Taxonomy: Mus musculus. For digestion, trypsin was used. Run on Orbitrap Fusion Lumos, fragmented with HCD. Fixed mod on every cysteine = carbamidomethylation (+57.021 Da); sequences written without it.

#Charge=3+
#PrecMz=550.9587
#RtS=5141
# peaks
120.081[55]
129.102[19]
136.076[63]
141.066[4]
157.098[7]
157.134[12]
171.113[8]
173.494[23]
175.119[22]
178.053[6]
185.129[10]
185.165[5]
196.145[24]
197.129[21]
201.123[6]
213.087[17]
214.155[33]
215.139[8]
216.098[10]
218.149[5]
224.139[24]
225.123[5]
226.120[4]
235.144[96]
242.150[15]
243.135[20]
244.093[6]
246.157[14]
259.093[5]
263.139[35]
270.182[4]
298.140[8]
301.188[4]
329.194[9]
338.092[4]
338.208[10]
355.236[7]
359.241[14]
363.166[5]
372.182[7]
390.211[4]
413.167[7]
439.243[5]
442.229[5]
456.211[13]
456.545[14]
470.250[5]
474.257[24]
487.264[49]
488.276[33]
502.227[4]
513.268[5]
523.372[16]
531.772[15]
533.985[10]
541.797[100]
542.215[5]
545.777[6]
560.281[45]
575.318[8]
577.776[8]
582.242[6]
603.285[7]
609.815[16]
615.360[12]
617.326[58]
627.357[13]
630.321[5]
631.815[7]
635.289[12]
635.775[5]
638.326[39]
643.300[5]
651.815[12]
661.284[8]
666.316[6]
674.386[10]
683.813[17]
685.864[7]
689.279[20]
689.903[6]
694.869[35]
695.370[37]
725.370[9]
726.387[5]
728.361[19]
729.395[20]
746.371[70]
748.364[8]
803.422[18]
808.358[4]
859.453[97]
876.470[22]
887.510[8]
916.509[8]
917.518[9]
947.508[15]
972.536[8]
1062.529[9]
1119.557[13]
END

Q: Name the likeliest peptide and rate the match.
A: YVIGVGN(+0.98)AFNKPQSR (prob. 99%)

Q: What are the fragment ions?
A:
| m/z | ion |
|---|---|
| 120.081 | immonium F |
| 129.102 | GV-CO internal |
| 136.076 | immonium Y |
| 157.098 | GV internal |
| 171.113 | IG internal |
| 175.119 | y1 |
| 216.098 | QS internal |
| 226.120 | PQ internal |
| 235.144 | a2 |
| 244.093 | GN(+0.98)A internal |
| 263.139 | b2 |
| 270.182 | VIG internal |
| 390.211 | y3 |
| 474.257 | y8++ |
| 487.264 | y4 |
| 531.772 | y9++ |
| 560.281 | y10++ |
| 609.815 | y11++ |
| 615.360 | y5 |
| 638.326 | y12++ |
| 685.864 | y13-H2O++ |
| 694.869 | y13++ |
| 695.370 | b13++ |
| 729.395 | y6 |
| 859.453 | y7-NH3 |
| 876.470 | y7 |
| 947.508 | y8 |
| 1062.529 | y9 |
| 1119.557 | y10 |

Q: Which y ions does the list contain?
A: y1, y3, y4, y5, y6, y7, y8, y9, y10, y11, y12 and y13.

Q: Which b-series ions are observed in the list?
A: b2 and b13.